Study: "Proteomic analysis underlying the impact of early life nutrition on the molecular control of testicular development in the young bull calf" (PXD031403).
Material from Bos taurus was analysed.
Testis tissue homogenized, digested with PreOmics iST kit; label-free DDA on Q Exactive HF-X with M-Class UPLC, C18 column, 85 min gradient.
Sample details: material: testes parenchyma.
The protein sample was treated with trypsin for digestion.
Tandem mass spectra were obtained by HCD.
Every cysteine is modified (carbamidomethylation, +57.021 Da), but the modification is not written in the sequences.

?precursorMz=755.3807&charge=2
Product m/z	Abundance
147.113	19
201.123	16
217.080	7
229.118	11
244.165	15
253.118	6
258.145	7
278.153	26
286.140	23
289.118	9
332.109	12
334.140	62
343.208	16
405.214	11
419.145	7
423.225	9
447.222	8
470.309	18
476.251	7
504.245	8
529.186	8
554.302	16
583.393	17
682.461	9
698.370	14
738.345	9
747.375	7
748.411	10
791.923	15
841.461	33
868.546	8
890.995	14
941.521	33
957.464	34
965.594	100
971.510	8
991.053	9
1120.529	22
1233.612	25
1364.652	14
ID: LDFYQNSWLPAR
ID confidence: probable
Theoretical neutral mass: 1508.7412 Da | Precursor mass error: +3.7 ppm | Backbone bonds with an ion: 3 of 11 | Measured neutral mass: 1508.747 Da
Marked peaks:
201.123  a_2
229.118  b_2
343.208  y_3
971.510  y_8